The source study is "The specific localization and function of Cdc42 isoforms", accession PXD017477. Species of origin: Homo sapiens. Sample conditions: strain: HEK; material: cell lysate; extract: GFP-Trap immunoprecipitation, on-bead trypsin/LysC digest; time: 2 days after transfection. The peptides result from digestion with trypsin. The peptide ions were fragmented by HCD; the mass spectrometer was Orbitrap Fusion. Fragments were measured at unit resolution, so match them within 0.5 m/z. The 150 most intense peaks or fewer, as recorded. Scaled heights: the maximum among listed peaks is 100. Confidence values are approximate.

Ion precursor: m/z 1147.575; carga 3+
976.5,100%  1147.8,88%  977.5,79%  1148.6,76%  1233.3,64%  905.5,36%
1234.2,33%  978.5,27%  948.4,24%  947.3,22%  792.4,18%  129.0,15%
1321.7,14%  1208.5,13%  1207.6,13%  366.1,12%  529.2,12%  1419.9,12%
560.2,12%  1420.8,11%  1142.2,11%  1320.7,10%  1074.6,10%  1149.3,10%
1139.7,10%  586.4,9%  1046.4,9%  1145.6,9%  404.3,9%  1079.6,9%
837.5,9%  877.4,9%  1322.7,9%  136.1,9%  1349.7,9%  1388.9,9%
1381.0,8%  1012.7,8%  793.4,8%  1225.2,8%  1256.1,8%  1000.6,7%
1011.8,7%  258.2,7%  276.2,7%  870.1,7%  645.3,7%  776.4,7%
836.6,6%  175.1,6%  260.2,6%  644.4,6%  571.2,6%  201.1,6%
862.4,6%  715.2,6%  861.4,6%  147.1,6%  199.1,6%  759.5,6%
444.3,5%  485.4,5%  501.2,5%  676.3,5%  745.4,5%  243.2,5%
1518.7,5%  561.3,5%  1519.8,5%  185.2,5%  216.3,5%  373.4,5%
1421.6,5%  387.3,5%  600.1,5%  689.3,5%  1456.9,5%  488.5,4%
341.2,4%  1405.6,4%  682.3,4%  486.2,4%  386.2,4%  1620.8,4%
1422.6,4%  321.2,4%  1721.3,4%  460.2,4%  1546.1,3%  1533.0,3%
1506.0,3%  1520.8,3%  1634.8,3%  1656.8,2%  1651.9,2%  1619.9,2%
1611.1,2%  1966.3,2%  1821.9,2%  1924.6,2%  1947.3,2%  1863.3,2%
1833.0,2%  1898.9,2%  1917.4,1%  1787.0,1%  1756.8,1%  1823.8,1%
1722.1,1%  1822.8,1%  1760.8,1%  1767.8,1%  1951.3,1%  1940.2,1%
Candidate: NRGTVTYIAPPGNYDTSDVVLELEFEGVKEK 99%
Mods: none | Calculated mass: 3439.7147 Da | Share of listed intensity explained: 37% | Cleavages seen: 13 of 30 | Source protein: V-type proton ATPase catalytic subunit A (ATP6V1A, P38606) | Protein positions: 172-202 | Species: Homo sapiens | Residues whose order the peaks leave open: N1-Y7, P10-D15, T16-V19, E22-E24, G27-V28
Annotation: 147.1 y(1), 276.2 y(2), 404.3 y(3), 560.2 y(5), 689.3 y(6), 836.6 y(7), 1207.6 y(10), 1320.7 y(11), 1419.9 y(12), 1821.9 y(16), 1233.3 y(22)(2+), 792.4 b(7), 905.5 b(8), 976.5 b(9), 1619.9 b(15), 129.0 y(1)-H2O, 258.2 y(2)-H2O, 386.2 y(3)-H2O, 243.2 a(2), 561.3 y(5)+i, 793.4 b(7)+i, 977.5 b(9)+i, 1420.8 y(12)+i, 1822.8 y(16)+i